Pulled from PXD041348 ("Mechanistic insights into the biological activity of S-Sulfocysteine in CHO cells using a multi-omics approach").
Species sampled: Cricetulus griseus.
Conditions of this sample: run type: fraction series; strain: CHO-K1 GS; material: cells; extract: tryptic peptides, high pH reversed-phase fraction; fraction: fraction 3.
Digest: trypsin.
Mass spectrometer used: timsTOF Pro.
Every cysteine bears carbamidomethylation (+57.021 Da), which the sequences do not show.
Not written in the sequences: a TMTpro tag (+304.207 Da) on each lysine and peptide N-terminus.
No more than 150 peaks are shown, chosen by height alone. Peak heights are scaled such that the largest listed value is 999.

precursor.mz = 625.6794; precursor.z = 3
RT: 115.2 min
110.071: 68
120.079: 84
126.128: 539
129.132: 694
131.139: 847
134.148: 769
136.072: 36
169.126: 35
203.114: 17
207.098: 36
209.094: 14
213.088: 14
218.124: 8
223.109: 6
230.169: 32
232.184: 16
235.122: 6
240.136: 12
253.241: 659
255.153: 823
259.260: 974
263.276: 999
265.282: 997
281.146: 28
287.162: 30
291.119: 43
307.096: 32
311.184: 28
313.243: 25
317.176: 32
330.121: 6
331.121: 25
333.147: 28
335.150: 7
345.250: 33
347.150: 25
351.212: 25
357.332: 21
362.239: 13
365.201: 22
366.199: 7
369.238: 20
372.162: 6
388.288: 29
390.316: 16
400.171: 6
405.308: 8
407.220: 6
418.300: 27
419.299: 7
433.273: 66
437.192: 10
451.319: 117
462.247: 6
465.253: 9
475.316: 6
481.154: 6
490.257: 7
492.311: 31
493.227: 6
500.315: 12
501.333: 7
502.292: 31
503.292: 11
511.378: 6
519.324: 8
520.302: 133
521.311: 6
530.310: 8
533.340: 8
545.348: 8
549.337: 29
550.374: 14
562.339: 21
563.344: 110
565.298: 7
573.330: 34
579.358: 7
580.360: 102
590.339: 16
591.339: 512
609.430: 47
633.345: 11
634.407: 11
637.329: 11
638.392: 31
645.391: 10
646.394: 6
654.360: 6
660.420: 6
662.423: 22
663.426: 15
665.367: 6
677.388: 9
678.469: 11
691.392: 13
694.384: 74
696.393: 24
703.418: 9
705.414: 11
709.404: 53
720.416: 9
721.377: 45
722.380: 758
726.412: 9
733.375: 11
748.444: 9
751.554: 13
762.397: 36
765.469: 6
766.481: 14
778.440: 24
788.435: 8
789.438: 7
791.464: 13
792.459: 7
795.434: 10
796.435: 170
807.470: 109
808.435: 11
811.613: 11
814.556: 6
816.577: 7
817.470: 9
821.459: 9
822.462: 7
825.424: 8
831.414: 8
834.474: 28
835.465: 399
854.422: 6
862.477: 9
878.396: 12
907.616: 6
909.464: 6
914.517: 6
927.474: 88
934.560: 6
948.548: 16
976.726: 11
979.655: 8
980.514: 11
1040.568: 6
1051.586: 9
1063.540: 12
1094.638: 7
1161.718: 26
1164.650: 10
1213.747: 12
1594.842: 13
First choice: GASAMLIMSEEK
ID confidence: confident, 99%
Close rivals: none close
Modifications: only the fixed ones; Molecular formula: C68[13C]14H141N15[15N]4O25S2; Monoisotopic mass: 1874.0139 Da; Mass error: +1.3 ppm; Bond coverage: 11 of 11; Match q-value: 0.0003; Measured neutral mass: 1874.016 Da; Specificity: one end was not made by the enzyme; Residues whose order the peaks leave open: none
What each peak is: 131.139 -> reporter ion, 134.148 -> reporter ion, 722.380 -> b5, 129.132 -> reporter ion, 126.128 -> reporter ion, 591.339 -> b4, 835.465 -> b6, 796.435 -> y4, 520.302 -> b3, 451.319 -> y1, 563.344 -> a4, 807.470 -> a6, 580.360 -> y2, 927.474 -> y5, 694.384 -> a5, 433.273 -> b2, 709.404 -> y3, 573.330 -> b4-H2O, 492.311 -> a3, 502.292 -> b3-H2O, 948.548 -> b7, 691.392 -> y3-H2O, 362.239 -> b1, 503.292 -> b3-H2O isotope, 1040.568 -> y6, 909.464 -> y5-H2O